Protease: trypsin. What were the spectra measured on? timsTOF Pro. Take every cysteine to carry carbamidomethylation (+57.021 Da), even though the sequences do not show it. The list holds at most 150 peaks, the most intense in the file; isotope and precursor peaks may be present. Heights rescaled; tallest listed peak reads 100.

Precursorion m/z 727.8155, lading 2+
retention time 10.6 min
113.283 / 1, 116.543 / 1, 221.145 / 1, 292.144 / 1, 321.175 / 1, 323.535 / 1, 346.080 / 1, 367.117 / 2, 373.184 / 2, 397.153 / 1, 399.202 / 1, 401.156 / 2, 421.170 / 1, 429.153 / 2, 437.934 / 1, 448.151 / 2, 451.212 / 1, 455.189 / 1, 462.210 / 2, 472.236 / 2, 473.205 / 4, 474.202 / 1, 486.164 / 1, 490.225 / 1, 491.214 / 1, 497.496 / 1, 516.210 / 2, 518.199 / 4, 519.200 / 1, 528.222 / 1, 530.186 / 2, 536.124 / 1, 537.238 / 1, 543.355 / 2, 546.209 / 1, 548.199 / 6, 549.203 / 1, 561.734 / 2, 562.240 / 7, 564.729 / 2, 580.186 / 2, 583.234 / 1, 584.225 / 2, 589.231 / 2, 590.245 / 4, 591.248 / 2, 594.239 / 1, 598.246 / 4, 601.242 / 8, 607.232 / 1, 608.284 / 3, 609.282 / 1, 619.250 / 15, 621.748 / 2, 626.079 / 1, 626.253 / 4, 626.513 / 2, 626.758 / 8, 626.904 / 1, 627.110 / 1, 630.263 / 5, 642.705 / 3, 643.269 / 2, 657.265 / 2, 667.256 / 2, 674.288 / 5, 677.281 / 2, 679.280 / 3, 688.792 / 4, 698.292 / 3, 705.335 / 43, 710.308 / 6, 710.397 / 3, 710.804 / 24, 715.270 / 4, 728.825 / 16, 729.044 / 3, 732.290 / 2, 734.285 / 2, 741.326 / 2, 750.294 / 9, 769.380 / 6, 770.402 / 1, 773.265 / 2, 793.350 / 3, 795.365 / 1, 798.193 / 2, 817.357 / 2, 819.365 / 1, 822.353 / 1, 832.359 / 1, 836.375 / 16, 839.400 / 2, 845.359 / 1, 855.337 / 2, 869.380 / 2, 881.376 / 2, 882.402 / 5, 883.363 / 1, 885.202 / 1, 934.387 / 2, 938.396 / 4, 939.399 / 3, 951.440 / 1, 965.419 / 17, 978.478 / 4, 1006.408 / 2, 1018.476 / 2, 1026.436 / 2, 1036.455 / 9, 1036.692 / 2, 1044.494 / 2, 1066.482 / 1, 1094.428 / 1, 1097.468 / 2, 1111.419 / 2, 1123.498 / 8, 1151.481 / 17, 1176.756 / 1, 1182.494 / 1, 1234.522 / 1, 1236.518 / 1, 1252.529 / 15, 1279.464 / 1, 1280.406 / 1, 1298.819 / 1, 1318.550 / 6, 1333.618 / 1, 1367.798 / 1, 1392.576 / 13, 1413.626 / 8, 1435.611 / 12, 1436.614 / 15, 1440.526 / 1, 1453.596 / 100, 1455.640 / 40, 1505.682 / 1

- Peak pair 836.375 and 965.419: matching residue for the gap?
  The gap is 129.044, which matches glutamate (E), residue mass 129.043.

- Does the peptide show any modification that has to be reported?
  Nope.

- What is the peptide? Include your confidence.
  TTTDAEMPASESSK
Match confidence: 0.99
Runners-up: none in contention

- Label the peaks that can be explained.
  321.175 is y3, 601.242 is b6-18, 608.284 is y6, 609.282 is y6 13C, 619.250 is b6, 705.335 is y7, 750.294 is b7, 836.375 is y8, 965.419 is y9, 1036.455 is y10, 1151.481 is y11, 1234.522 is y12-18, 1252.529 is y12

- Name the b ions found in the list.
  b6 and b7.

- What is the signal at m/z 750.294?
  The peak at m/z 750.294 is the ion b7, which here means the first 7 residues (TTTDAEM), charge 1+.

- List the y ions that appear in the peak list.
  y3, y6, y7, y8, y9, y10, y11 and y12.